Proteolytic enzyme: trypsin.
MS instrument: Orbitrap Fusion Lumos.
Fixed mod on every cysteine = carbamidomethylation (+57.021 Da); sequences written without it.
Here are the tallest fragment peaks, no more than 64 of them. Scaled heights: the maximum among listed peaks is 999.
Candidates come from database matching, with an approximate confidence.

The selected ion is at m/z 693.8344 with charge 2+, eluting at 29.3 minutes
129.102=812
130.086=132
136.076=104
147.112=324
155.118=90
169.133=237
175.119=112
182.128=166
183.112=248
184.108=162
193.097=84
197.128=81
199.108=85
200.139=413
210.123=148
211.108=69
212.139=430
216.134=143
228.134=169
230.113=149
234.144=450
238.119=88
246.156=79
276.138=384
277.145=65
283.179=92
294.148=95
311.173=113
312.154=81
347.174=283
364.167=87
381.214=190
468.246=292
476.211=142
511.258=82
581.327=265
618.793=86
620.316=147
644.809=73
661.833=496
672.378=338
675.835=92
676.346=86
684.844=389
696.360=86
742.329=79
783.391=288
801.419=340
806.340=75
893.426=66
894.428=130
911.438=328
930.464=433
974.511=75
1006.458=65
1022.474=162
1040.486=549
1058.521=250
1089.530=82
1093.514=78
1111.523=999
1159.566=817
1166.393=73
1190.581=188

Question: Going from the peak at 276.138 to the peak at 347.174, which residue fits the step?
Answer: The gap equals 71.036 and corresponds to alanine (A), which has a residue mass of 71.037.

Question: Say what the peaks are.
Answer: 147.112 = y1 +K, 234.144 = y2 +S, 381.214 = y3 +F, 468.246 = y4 +S, 581.327 = y5 +L, 696.360 = y6 +D, 783.391 = y7 +S, 911.438 = y8 +Q, 1040.486 = y9 +E, 1111.523 = y10 +A, 620.316 = y11(2+) +K, 276.138 = b2 +M[Oxidation]K, 347.174 = b3 +A, 476.211 = b4 +E, 806.340 = b7 +QSD, 1006.458 = b9 +LS, 129.102 = y1-H2O, 130.086 = y1-NH3, 216.134 = y2-H2O, 893.426 = y8-H2O, 894.428 = y8-NH3, 1022.474 = y9-H2O, 1093.514 = y10-H2O, 212.139 = b2-CH4SO, 661.833 = parent-CH4SO(2+), 200.139 = internal-KA

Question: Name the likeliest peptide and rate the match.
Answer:
1. M[Oxidation]KAEQSDLSFSK (99%)
Probable co-eluting peptide: QVTQEEGQQLAR (2+, m/z 693.85): 175.119 = y1, 228.134 = b2, 246.156 = y2, 672.378 = y6, 801.419 = y7, 930.464 = y8, 1058.521 = y9, 1159.566 = y10